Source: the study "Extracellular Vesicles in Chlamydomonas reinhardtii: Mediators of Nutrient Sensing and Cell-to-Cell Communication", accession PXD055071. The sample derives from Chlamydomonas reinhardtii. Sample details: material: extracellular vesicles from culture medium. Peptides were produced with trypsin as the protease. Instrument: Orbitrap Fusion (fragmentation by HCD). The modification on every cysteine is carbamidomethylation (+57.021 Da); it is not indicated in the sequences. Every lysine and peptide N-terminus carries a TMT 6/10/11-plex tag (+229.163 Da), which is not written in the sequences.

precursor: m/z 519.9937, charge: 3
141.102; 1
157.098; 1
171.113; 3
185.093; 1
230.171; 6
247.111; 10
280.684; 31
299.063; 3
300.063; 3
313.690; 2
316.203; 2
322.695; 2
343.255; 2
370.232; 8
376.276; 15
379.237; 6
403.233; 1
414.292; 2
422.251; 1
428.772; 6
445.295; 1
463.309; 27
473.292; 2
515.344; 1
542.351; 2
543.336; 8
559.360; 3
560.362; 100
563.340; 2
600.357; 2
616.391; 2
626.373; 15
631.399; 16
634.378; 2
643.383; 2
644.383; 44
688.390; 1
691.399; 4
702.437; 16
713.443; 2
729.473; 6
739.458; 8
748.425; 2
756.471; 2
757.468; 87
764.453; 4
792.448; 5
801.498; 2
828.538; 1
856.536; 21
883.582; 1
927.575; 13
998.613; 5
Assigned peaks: y1 +K at 376.28, y2 +S at 463.31, y3 +P at 560.36, y3 2+ at 280.68, y4 +A at 631.40, y4 2+ at 316.20, y5 +A at 702.44, y6 +V at 801.50, b1 +L at 343.26, b2 +A at 414.29, b3 +E at 543.34, b4 +T at 644.38, b5 +L at 757.47, b6 +V at 856.54, b7 +A at 927.58, b8 +A at 998.61, y2-H2O at 445.30, y3-H2O at 542.35, b4-H2O at 626.37, b5-H2O at 739.46, a3 at 515.34, a4 at 616.39, a5 at 729.47, a6 at 828.54, int(PS-CO) at 157.10, int(VA) at 171.11, int(PS) at 185.09, tag ion at 230.17
Likeliest peptide: LAETLVAAPSK
Assignment confidence: near certain
PTMs: only the fixed ones
Formula: C65[13C]8H126N14[15N]2O20
Error: +3.2 ppm
Bond coverage: 10 of 10
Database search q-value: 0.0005
Protein: Uncharacterized protein (CHLRE_12g494750v5, A8JDN4)
Taxon: Chlamydomonas reinhardtii